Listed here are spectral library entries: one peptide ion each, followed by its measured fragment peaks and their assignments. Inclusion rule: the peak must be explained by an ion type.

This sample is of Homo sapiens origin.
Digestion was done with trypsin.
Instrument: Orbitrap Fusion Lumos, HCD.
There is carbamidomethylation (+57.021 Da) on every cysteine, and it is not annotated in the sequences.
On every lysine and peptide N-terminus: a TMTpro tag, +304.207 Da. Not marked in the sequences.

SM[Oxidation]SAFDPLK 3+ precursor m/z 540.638
[451.32,100] = y1
[661.46,78] = y3
[564.40,52] = y2
[331.23,44] = y3++
[626.31,41] = b3
[697.35,41] = b4
[120.08,36] = immonium F
[608.30,30] = b3-H2O
[895.45,26] = b6-CH4SO
[183.15,23] = internal PL-CO
[959.44,22] = b6
[776.48,11] = y4
[263.10,11] = internal FD
[633.35,11] = b4-CH4SO
[392.25,10] = b1
[669.36,9] = a4
[844.42,8] = b5
[305.21,7] = cleaved tag
[562.32,7] = b3-CH4SO
[211.14,6] = internal PL
[185.09,6] = internal DP-CO
[780.42,6] = b5-CH4SO
[816.42,5] = a5
[679.34,5] = b4-H2O
[213.09,5] = internal DP
[598.32,4] = a3
[923.55,4] = y5
[475.28,3] = b2-CH4SO
[282.71,2] = y2++
[334.14,2] = internal AFD
[388.75,2] = y4++
[235.11,2] = internal FD-CO
Confidence: confident

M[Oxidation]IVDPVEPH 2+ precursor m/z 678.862
[253.13,100] = y2
[715.43,68] = b4-CH4SO
[235.12,62] = y2-H2O
[779.43,58] = b4
[156.08,47] = y1
[1040.60,25] = b7-CH4SO
[578.29,21] = y5
[1104.59,19] = b7
[364.16,17] = y3-H2O
[664.40,13] = b3
[565.34,12] = b2
[911.55,12] = b6-CH4SO
[975.55,11] = b6
[600.40,11] = b3-CH4SO
[110.07,11] = immonium H
[452.25,10] = b1
[501.34,8] = b2-CH4SO
[382.17,7] = y3
[646.86,6] = precursor-CH4SO++
[326.17,5] = internal PVE
[169.13,5] = internal PV-CO
[947.56,4] = a6
[537.34,4] = a2
[1076.60,4] = a7
[876.48,3] = b5
[197.13,3] = internal PV
[812.48,3] = b5-CH4SO
[560.28,3] = y5-H2O
[636.41,2] = a3
[305.21,2] = cleaved tag
[312.16,1] = internal VDP
[441.20,1] = internal DPVE
[423.22,1] = internal PVEP
[693.32,1] = y6
[215.10,1] = internal VD
Confidence: confident

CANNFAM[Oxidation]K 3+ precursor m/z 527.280
[764.37,100] = b4
[120.08,98] = immonium F
[451.32,85] = y1
[465.25,62] = b1
[534.36,54] = y2-CH4SO
[598.36,52] = y2
[605.39,47] = y3-CH4SO
[650.33,45] = b3
[669.39,39] = y3
[536.28,29] = b2
[267.68,22] = y2-CH4SO++
[305.21,18] = cleaved tag
[747.34,16] = b4-NH3
[736.37,12] = a4
[303.20,11] = y3-CH4SO++
[299.68,9] = y2++
[911.44,8] = b5
[335.20,6] = y3++
[883.44,5] = a5
[622.33,5] = a3
[437.25,5] = a1
[965.45,5] = b6-NH3
[894.41,4] = b5-NH3
Confidence: confident

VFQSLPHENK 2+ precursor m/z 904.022
[928.52,100] = y5
[404.28,49] = b1
[880.53,41] = b5 isotope
[879.53,40] = b5
[766.44,36] = b4
[565.36,26] = y2
[694.41,21] = y3
[305.21,21] = cleaved tag
[679.41,20] = b3
[376.29,17] = a1
[862.52,16] = b5-H2O isotope
[551.35,16] = b2
[861.52,15] = b5-H2O
[851.53,14] = a5
[451.32,14] = y1
[831.47,12] = y4
[748.43,11] = b4-H2O
[895.52,10] = precursor-NH3++
[1042.60,9] = y6 isotope
[1403.76,8] = y9
[1041.60,8] = y6
[1128.63,8] = y7
[911.50,7] = y5-NH3
[1113.64,6] = b7
Confidence: confident

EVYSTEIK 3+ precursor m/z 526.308
[451.32,100] = y1
[533.33,81] = b2
[564.40,50] = y2
[136.08,48] = immonium Y
[696.39,36] = b3
[434.26,28] = b1
[765.41,19] = b4-H2O
[866.46,19] = b5-H2O
[1013.51,15] = b6
[783.42,14] = b4
[693.45,12] = y3
[231.10,7] = internal TE
[305.21,7] = cleaved tag
[884.47,7] = b5
[505.33,6] = a2
[668.39,6] = a3
[995.50,5] = b6-H2O
[675.44,5] = y3-H2O
[794.49,4] = y4
[203.10,4] = internal TE-CO
[282.71,3] = y2++
[985.52,3] = a6
[406.26,3] = a1
Confidence: confident